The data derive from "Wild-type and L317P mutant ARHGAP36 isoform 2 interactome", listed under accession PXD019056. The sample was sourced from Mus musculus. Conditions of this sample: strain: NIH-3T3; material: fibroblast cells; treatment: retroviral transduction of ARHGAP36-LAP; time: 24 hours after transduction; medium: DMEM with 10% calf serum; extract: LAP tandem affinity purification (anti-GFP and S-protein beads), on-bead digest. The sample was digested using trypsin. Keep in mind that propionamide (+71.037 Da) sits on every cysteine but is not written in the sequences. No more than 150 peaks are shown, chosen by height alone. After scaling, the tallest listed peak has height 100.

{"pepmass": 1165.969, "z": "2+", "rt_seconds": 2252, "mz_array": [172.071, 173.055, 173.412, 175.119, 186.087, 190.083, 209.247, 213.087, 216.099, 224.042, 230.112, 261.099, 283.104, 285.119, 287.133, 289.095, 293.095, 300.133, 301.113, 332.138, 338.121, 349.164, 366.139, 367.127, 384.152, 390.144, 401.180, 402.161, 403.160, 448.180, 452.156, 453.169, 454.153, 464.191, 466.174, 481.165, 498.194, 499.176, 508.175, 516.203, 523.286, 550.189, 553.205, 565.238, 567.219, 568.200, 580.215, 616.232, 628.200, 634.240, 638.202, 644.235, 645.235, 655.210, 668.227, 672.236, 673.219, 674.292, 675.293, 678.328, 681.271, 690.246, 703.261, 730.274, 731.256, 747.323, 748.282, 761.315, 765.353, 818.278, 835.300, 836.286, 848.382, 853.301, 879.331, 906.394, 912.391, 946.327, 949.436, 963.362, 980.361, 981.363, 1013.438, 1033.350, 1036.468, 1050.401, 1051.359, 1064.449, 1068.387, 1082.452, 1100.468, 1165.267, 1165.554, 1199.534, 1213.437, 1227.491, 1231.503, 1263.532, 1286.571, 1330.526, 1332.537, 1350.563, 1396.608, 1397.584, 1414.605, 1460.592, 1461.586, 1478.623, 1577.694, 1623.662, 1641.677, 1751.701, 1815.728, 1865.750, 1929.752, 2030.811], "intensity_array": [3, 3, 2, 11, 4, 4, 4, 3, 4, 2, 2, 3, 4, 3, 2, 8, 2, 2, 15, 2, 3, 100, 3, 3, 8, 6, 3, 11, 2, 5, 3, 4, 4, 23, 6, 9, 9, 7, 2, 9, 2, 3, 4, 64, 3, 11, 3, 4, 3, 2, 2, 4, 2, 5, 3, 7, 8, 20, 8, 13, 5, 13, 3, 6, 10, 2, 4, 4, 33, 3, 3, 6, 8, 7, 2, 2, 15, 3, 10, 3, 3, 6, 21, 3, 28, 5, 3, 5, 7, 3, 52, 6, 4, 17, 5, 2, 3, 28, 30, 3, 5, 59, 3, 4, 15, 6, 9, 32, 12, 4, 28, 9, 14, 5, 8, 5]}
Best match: N[Deamidated]GQTNCYQSYSTM[Oxidation]SITDCR, strong, 95%
Molecular formula: C92H143N27O38S3
Calculated monoisotopic mass: 2329.9249 Da
Source protein: Ribonuclease pancreatic (RNASE1, P61823)
Location: 93-111
Organism: Bos taurus
Precursor neutral mass: 2329.923 Da
Residues the ladder does not order: N1-G2
Assignments: 173.055: b2; 175.119: y1; 186.087: internal GQ; 216.099: internal TN; 230.112: internal QT; 261.099: internal NC-CO; 283.104: b3-H2O; 287.133: internal GQT; 289.095: internal NC; 301.113: b3; 332.138: y2-NH3; 349.164: y2; 384.152: b4-H2O; 390.144: internal TNC; 401.180: internal GQTN; 402.161: b4; 452.156: internal NCY; 464.191: y3; 466.174: internal CYQ; 498.194: b5-H2O; 499.176: b5-NH3; 516.203: b5; 553.205: internal TNCY; 565.238: y4; 580.215: internal NCYQ; 672.236: b6-H2O; 673.219: b6-NH3; 678.328: y5; 690.246: b6; 765.353: y6; 835.300: b7-H2O; 836.286: b7-NH3; 912.391: y7; 949.436: y8-CH4SO; 963.362: b8-H2O; 981.363: b8; 1013.438: y8; 1036.468: y9-CH4SO; 1050.401: b9-H2O; 1082.452: y9-H2O; 1100.468: y9; 1199.534: y10-CH4SO; 1263.532: y10; 1286.571: y11-CH4SO; 1350.563: y11; 1461.586: y12-NH3; 1478.623: y12; 1577.694: y13-CH4SO; 1623.662: y13-H2O; 1641.677: y13; 1815.728: y14; 2030.811: y16